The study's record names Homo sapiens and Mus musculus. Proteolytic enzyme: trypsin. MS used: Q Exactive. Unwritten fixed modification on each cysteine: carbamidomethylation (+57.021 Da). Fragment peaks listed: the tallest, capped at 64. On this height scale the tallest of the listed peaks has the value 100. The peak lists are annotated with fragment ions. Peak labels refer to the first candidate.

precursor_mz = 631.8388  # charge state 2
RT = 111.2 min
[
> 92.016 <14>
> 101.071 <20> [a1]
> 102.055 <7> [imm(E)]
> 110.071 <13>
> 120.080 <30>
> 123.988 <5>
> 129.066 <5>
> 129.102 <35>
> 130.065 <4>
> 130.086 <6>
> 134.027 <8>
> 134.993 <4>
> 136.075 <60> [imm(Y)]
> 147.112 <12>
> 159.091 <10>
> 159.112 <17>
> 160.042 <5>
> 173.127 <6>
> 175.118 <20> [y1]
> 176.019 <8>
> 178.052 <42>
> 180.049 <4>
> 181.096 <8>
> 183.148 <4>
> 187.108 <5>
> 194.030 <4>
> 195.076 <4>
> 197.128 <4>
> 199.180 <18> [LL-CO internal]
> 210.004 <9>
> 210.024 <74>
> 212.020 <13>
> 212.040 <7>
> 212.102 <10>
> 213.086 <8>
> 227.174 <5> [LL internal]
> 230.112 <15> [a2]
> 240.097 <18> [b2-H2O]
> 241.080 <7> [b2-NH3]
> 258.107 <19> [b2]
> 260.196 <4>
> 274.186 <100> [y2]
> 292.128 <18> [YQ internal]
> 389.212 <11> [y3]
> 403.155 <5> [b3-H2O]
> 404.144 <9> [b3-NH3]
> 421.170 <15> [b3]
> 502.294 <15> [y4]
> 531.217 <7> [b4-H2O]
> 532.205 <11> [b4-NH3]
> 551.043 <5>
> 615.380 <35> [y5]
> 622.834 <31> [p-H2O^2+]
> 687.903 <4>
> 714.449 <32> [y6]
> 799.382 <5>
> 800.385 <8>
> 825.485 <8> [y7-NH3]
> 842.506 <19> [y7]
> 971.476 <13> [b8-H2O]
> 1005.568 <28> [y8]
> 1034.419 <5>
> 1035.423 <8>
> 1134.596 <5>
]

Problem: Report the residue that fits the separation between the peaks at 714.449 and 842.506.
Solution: The residue mass of glutamine (Q) is 128.059, which matches the gap of 128.057.

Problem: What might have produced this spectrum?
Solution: QEYQVLLDVR - 0.99

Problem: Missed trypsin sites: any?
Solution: Missed sites: 0.